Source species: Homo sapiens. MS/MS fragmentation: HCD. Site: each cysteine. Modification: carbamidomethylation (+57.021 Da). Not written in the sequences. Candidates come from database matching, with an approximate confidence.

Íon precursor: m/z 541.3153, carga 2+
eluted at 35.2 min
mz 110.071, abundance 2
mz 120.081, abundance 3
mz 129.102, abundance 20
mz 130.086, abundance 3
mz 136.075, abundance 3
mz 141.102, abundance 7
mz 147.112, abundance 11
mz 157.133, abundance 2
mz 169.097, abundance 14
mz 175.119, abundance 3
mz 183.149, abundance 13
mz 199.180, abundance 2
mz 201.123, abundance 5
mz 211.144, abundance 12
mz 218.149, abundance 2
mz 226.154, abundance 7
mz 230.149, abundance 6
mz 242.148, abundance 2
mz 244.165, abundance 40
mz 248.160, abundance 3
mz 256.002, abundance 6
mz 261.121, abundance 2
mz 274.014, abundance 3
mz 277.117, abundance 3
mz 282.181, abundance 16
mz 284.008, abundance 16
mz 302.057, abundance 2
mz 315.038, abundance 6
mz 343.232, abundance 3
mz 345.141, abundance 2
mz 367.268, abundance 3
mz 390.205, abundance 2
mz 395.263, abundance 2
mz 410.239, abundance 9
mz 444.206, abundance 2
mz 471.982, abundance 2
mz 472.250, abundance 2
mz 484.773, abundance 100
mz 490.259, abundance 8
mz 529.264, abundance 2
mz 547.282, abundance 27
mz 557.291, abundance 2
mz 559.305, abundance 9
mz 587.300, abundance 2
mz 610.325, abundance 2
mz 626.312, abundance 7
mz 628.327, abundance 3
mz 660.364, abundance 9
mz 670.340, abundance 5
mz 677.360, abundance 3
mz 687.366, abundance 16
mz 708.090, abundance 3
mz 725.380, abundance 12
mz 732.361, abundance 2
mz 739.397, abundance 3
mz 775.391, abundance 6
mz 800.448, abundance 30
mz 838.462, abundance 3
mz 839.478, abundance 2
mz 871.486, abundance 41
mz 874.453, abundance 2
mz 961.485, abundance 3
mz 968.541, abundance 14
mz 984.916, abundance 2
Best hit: LPALQSEVPK
Certainty: 0.99
Share of listed intensity explained: 70%; Backbone bonds with an ion: 8 of 9; Protein: Cyclic AMP-responsive element-binding protein 3 (CREB3, O43889); Residues: 279-288; Taxon: Homo sapiens; Order taken from the database: S6-E7
Fragment assignments:
mz 110.071, abundance 2, id ?
mz 120.081, abundance 3, id ?
mz 129.102, abundance 20, id y1-H2O
mz 130.086, abundance 3, id y1-NH3
mz 136.075, abundance 3, id ?
mz 141.102, abundance 7, id int PA-CO
mz 147.112, abundance 11, id y1
mz 157.133, abundance 2, id ?
mz 169.097, abundance 14, id int PA
mz 175.119, abundance 3, id ?
mz 183.149, abundance 13, id a2
mz 199.180, abundance 2, id ?
mz 201.123, abundance 5, id ?
mz 211.144, abundance 12, id b2
mz 218.149, abundance 2, id ?
mz 226.154, abundance 7, id y2-H2O
mz 230.149, abundance 6, id ?
mz 242.148, abundance 2, id int LQ
mz 244.165, abundance 40, id y2
mz 248.160, abundance 3, id ?
mz 256.002, abundance 6, id ?
mz 261.121, abundance 2, id ?
mz 274.014, abundance 3, id ?
mz 277.117, abundance 3, id ?
mz 282.181, abundance 16, id b3
mz 284.008, abundance 16, id ?
mz 302.057, abundance 2, id ?
mz 315.038, abundance 6, id ?
mz 343.232, abundance 3, id y3
mz 345.141, abundance 2, id int QSE
mz 367.268, abundance 3, id a4
mz 390.205, abundance 2, id ?
mz 395.263, abundance 2, id b4
mz 410.239, abundance 9, id int PALQ
mz 444.206, abundance 2, id int QSEV
mz 471.982, abundance 2, id ?
mz 472.250, abundance 2, id ?
mz 484.773, abundance 100, id y9++
mz 490.259, abundance 8, id ?
mz 529.264, abundance 2, id ?
mz 547.282, abundance 27, id ?
mz 557.291, abundance 2, id ?
mz 559.305, abundance 9, id y5
mz 587.300, abundance 2, id ?
mz 610.325, abundance 2, id ?
mz 626.312, abundance 7, id int PALQSE
mz 628.327, abundance 3, id ?
mz 660.364, abundance 9, id ?
mz 670.340, abundance 5, id y6-NH3
mz 677.360, abundance 3, id ?
mz 687.366, abundance 16, id y6
mz 708.090, abundance 3, id ?
mz 725.380, abundance 12, id ?
mz 732.361, abundance 2, id ?
mz 739.397, abundance 3, id b7
mz 775.391, abundance 6, id ?
mz 800.448, abundance 30, id y7
mz 838.462, abundance 3, id b8
mz 839.478, abundance 2, id ?
mz 871.486, abundance 41, id y8
mz 874.453, abundance 2, id ?
mz 961.485, abundance 3, id ?
mz 968.541, abundance 14, id y9
mz 984.916, abundance 2, id ?